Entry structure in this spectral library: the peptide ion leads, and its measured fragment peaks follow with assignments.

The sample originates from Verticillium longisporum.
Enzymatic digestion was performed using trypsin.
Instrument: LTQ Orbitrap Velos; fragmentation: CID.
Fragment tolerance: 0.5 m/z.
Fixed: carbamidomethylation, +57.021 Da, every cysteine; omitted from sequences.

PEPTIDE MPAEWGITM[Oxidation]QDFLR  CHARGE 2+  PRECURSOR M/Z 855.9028
	357.0 18.75
	427.2 21.96
	435.5 17.99 "y3"
	436.4 19.14
	512.3 18.13
	517.1 28.42
	550.4 26.64 "y4"
	587.1 25.24
	659.8 22.90
	672.5 19.71 "b6"
	693.6 25.17
	726.4 29.49
	737.1 19.93
	780.2 19.85
	782.9 25.12
	785.7 18.49
	790.4 25.44 "y13²⁺"
	793.5 20.07
	804.5 20.25
	805.6 24.46
	819.6 38.01
	823.1 84.81
	824.0 25.24
	824.8 18.16
	825.5 19.97 "y6"
	836.1 22.78
	837.3 79.39
	838.5 100.00
	840.5 36.47
	845.9 32.57
	847.2 19.19 "parent-H2O²⁺"
	926.8 21.83
	1032.7 28.71
	1056.0 23.50
	1081.1 19.82
	1096.5 62.26 "y9"
	1161.7 20.23 "b10"
	1217.2 25.90
	1282.4 49.00 "y10"
	1318.8 37.72
Chance of being right: 99%